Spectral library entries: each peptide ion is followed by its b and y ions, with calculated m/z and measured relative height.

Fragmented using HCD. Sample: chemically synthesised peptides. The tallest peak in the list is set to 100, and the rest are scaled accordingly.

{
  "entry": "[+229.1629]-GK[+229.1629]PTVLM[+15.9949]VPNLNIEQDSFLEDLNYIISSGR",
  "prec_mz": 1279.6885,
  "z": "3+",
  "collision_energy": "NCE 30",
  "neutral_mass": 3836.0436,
  "mz": [175.119, 232.140, 319.172, 322.728, 406.204, 421.779, 471.313, 519.289, 527.855, 601.373, 632.373, 644.450, 650.907, 699.433, 756.455, 795.436, 812.997, 842.550, 870.018, 909.479, 926.560, 941.618, 991.081, 993.476, 1022.563, 1054.703, 1055.111, 1112.624, 1156.140, 1201.738, 1229.674, 1266.632, 1286.216, 1300.806, 1350.738, 1379.717, 1408.251, 1464.793, 1511.902, 1521.815, 1526.785, 1603.346, 1613.817, 1624.986, 1659.888, 1716.430, 1728.844, 1739.029, 1852.113, 1856.902, 1985.945],
  "relInt": [3, 7, 12, 3, 57, 2, 8, 41, 14, 65, 26, 17, 100, 2, 26, 17, 32, 4, 52, 23, 44, 12, 27, 1, 24, 14, 13, 21, 11, 21, 11, 33, 9, 63, 7, 24, 6, 2, 3, 3, 9, 4, 15, 4, 2, 1, 9, 2, 1, 5, 5],
  "ion": ["y1", "y2", "y3", "b2++", "y4", "b4++", "b5++", "y5", "b6++", "b7++", "y6", "b2", "b8++", "b9++", "b10++", "y7", "b11++", "b4", "b12++", "y8", "b13++", "b5", "b14++", "y17++", "y9", "b6", "b15++", "b16++", "b17++", "b7", "b18++", "y11", "b19++", "b8", "b20++", "y12", "b21++", "b22++", "b10", "b23++", "y13", "b24++", "y14", "b11", "b25++", "b26++", "y15", "b12", "b13", "y16", "y17"]
}

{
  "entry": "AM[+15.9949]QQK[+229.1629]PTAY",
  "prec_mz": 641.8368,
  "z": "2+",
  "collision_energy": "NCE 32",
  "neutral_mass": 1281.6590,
  "mz": [182.081, 219.080, 253.118, 347.138, 354.166, 416.731, 451.219, 465.257, 475.197, 515.781, 551.300, 808.477, 832.455, 936.535, 1030.555, 1064.594],
  "relInt": [12, 33, 10, 13, 6, 19, 81, 4, 9, 13, 18, 75, 100, 38, 8, 62],
  "ion": ["y1", "b2", "y2", "b3", "y3", "b5++", "y4", "b6++", "b4", "b7++", "b8++", "y5", "b5", "y6", "b7", "y7"]
}

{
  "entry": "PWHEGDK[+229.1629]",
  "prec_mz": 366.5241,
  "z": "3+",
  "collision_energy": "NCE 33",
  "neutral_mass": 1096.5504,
  "mz": [211.103, 246.155, 275.624, 284.139, 304.135, 361.648, 376.276, 407.716, 421.198, 491.303, 500.756, 548.324, 677.367],
  "relInt": [16, 7, 11, 9, 12, 10, 100, 62, 40, 34, 18, 79, 67],
  "ion": ["b3++", "y2++", "b4++", "b2", "b5++", "b6++", "y1", "y5++", "b3", "y2", "y6++", "y3", "y4"]
}

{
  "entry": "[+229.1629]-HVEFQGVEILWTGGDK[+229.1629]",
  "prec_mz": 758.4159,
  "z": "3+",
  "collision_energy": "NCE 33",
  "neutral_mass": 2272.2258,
  "mz": [298.174, 367.229, 371.708, 376.276, 435.737, 446.740, 464.248, 466.298, 491.303, 513.782, 548.324, 578.303, 595.340, 605.346, 634.845, 691.388, 706.393, 742.409, 784.427, 834.951, 870.467, 892.473, 927.489, 1005.557, 1026.557, 1118.641, 1155.600, 1268.684, 1381.768],
  "relInt": [1, 3, 2, 21, 13, 1, 56, 4, 5, 25, 14, 100, 8, 52, 17, 2, 41, 6, 3, 1, 8, 28, 8, 7, 6, 1, 15, 7, 6],
  "ion": ["b3++", "b1", "b4++", "y1", "b5++", "y6++", "b6++", "b2", "y2", "b7++", "y3", "b8++", "b3", "y4", "b9++", "b10++", "y5", "b4", "b11++", "b12++", "b5", "y6", "b6", "y7", "b7", "y8", "b8", "b9", "b10"]
}

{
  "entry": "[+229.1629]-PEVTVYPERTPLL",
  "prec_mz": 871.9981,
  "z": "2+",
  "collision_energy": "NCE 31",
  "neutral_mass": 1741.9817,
  "mz": [245.186, 342.239, 443.286, 456.266, 555.334, 599.388, 650.859, 656.382, 701.382, 749.909, 755.450, 806.451, 825.483, 918.513, 988.546, 1087.615, 1144.609, 1188.662, 1287.731],
  "relInt": [5, 38, 17, 100, 68, 38, 65, 44, 46, 9, 80, 51, 59, 90, 46, 25, 22, 65, 20],
  "ion": ["y2", "y3", "y4", "b2", "b3", "y5", "b9++", "b4", "b10++", "b11++", "b5", "b12++", "y7", "b6", "y8", "y9", "b8", "y10", "y11"]
}

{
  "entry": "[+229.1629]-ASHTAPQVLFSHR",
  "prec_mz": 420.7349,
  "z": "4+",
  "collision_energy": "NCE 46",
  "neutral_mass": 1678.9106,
  "mz": [156.593, 175.119, 200.109, 263.153, 301.207, 312.178, 313.677, 349.195, 388.239, 397.722, 399.210, 461.751, 525.298, 546.278, 626.346, 659.362, 697.383, 758.431],
  "relInt": [4, 100, 2, 92, 37, 19, 87, 42, 79, 13, 46, 4, 65, 58, 44, 15, 44, 4],
  "ion": ["y2++", "y1", "y3++", "b3++", "b1", "y2", "b4++", "b5++", "b2", "b6++", "y3", "b7++", "b3", "y4", "b4", "y5", "b5", "y6"]
}

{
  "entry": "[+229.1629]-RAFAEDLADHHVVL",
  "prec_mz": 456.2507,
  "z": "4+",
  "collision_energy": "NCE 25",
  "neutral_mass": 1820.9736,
  "mz": [132.102, 231.170, 402.732, 452.256, 452.568, 460.245, 498.255, 516.787, 531.277, 552.306, 564.300, 609.819, 678.349, 719.383, 746.878],
  "relInt": [17, 7, 1, 3, 3, 22, 100, 10, 81, 2, 29, 19, 35, 1, 2],
  "ion": ["y1", "y2", "b5++", "y8++", "b10+++", "b6++", "b11+++", "b7++", "b12+++", "b8++", "b13+++", "b9++", "b10++", "y6", "b11++"]
}

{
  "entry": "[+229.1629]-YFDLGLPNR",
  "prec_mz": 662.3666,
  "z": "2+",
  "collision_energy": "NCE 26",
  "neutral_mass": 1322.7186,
  "mz": [175.119, 386.215, 393.234, 499.299, 540.302, 556.320, 655.329, 669.404, 768.413, 784.431, 825.434, 931.500, 938.518, 1149.614],
  "relInt": [11, 8, 13, 1, 5, 5, 100, 98, 5, 5, 10, 13, 33, 8],
  "ion": ["y1", "y3", "b1", "y4", "b2", "y5", "b3", "y6", "b4", "y7", "b5", "y8", "b6", "b8"]
}